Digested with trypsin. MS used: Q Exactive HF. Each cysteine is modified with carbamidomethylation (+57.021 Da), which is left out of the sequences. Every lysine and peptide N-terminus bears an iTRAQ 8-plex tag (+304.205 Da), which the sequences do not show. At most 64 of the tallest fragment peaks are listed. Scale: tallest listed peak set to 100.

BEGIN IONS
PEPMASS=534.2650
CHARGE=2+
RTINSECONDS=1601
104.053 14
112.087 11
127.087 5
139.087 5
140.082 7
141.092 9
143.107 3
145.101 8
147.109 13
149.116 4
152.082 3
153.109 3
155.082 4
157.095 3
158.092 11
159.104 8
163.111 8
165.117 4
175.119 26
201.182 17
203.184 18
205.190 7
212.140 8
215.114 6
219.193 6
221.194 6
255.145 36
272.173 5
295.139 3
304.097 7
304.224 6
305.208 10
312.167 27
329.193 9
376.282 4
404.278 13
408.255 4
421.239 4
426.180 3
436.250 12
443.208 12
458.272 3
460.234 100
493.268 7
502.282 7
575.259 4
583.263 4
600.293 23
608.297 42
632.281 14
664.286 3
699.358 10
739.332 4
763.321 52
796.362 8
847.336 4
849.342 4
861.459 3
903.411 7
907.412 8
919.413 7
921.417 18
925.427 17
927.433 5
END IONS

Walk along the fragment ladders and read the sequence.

In neutral form, the 2+ precursor at m/z 534.2650 has a mass of 1066.515 Da.

y-ion ladder, read starting at the C-terminus, from H2O plus a proton (19.018):
y1 175.119: +156.101 = R
y2 272.173: +97.054 = P
y3 329.193: +57.020 = G
y4 460.234: +131.041 = M
y5 575.259: +115.025 = D
y6 632.281: +57.022 = G
From the last y ion to the intact peptide (MH+): 435.24 = M with the terminal +304.21

Reading the b ions from the N-terminus, with a proton (1.007) as the start:
b1 436.250: +435.243 = M with the terminal +304.21
b2 493.268: +57.018 = G
b3 608.297: +115.029 = D
b4 739.332: +131.035 = M
b5 796.362: +57.030 = G
Going from the last b ion to the whole peptide (MH+ minus water): 253.15 = a gap (could be P + R, in either order)

The match is MGDMGPR (calculated mass 1066.521 Da).

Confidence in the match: 99%
Peak annotations:
  104.053 imm M
  112.087 imm R-17
  127.087 int GP-28
  155.082 int GP
  158.092 y1-17
  175.119 y1
  255.145 y2-17
  272.173 y2
  304.097 int GDM
  312.167 y3-17
  329.193 y3
  408.255 a1
  436.250 b1
  443.208 y4-17
  460.234 y4
  493.268 b2
  575.259 y5
  608.297 b3
  632.281 y6
  739.332 b4
  796.362 b5